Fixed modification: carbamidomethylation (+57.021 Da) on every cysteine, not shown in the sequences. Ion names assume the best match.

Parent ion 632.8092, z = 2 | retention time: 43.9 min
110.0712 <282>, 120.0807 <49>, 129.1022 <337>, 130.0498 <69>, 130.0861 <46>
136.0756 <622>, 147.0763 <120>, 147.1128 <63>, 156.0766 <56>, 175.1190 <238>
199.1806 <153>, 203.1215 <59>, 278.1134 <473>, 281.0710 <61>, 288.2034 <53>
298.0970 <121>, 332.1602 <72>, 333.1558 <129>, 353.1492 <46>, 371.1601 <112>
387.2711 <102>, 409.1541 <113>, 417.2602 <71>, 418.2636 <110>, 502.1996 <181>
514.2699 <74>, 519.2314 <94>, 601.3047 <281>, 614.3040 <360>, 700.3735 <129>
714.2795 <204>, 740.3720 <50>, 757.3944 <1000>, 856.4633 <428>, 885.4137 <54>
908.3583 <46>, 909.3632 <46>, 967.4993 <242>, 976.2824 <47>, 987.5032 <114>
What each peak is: 757.3944: y7, 136.0756: Imm-Y, 278.1134: b3, 856.4633: y8, 110.0712: Imm-H, 601.3047: y5, 175.1190: y1, 700.3735: y6, 987.5032: y9, 409.1541: b4, 514.2699: y4, 740.3720: y7-NH3
Best match: GGYMVGVSTTHR
Assignment confidence: secure
Mods: none
Formula: C53H85N17O17S
Calculated mass: 1263.6030 Da
Neutral mass: 1263.604 Da
Termini: one end was not made by the enzyme
Stretches of unproven order: G1-Y3, T9-H11

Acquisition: Digestion of the proteins employed trypsin. Peptides were fragmented with HCD and the spectra were recorded on Orbitrap Exploris 480.